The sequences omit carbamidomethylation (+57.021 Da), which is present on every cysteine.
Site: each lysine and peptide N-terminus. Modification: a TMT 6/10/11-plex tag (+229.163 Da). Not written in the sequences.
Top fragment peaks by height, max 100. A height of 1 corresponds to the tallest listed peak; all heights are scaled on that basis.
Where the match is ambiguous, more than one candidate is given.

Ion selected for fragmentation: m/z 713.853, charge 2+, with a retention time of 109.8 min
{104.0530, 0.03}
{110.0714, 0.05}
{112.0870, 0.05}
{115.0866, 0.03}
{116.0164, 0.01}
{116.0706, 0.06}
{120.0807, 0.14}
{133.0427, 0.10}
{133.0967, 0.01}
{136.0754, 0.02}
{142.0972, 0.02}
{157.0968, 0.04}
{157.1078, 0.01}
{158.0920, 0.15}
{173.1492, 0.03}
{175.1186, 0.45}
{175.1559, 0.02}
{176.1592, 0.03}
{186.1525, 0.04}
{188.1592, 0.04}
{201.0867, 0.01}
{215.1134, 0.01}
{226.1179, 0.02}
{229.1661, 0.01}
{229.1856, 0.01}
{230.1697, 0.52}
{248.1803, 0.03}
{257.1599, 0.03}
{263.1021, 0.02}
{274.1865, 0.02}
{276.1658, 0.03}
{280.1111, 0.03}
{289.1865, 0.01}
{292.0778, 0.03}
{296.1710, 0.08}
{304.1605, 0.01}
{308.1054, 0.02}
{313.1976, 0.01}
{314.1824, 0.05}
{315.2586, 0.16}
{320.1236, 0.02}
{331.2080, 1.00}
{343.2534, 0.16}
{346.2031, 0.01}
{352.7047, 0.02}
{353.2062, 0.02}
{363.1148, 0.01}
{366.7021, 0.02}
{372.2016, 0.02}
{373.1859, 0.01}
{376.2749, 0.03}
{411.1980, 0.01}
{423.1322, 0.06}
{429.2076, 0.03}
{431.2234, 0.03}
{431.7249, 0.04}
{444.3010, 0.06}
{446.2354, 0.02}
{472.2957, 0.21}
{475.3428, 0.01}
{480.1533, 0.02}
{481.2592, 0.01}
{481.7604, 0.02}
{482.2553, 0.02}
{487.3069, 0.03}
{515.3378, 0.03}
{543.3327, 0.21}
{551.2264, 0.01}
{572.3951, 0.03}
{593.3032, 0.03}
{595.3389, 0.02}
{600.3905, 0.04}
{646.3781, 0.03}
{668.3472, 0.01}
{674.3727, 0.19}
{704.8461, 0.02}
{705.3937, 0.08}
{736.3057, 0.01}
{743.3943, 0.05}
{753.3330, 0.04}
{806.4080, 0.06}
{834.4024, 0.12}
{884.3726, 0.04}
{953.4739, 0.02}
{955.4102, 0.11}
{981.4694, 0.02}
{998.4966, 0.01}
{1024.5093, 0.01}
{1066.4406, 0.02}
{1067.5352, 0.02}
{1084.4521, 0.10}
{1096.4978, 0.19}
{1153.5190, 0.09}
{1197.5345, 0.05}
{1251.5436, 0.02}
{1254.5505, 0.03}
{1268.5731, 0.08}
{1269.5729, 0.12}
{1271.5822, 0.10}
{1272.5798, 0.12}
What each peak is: y1 at 175.1186 | y2 at 274.1865 | y3 at 331.2080 | y4 at 446.2354 | y5 at 593.3032 | y6 at 753.3330 | y7 at 884.3726 | y8 at 955.4102 | y9 at 1084.4521 | b1 at 343.2534 | b2 at 472.2957 | b3 at 543.3327 | b4 at 674.3727 | b5 at 834.4024 | b6 at 981.4694 | b7 at 1096.4978 | b8 at 1153.5190 | y1-H2O at 157.1078 | y1-NH3 at 158.0920 | y2-NH3 at 257.1599 | y3-H2O at 313.1976 | y3-NH3 at 314.1824 | y4-NH3 at 429.2076 | y6-NH3 at 736.3057 | y9-H2O at 1066.4406 | a1 at 315.2586 | a2 at 444.3010 | a3 at 515.3378 | a4 at 646.3781 | a5 at 806.4080 | a6 at 953.4739 | p-H2O 2+ at 704.8461 | int. GV at 157.0968 | int. EA at 201.0867 | int. FD at 263.1021 | int. CF-CO at 280.1111 | int. MC at 292.0778 | int. CF at 308.1054 | int. FDG at 320.1236 | int. AMC at 363.1148 | int. CFD at 423.1322 | int. CFDG at 480.1533 | Imm-M at 104.0530 | Imm-R-NH3 at 112.0870 | Imm-F at 120.0807 | Imm-C(cam) at 133.0427 | tag ion at 230.1697
Leading candidate: LEAMCFDGVR
Est. probability: 0.99
Elemental formula: C58[13C]4H100N15[15N]O18S2 | Theoretical neutral mass: 1425.6947 Da | Explained intensity: 74% | Observed mass: 1425.691 Da | Residues whose order the peaks leave open: none

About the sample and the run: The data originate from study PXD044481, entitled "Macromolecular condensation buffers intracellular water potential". Origin (species): Mus musculus. Protein cleavage by trypsin. Measured on Q Exactive (HCD).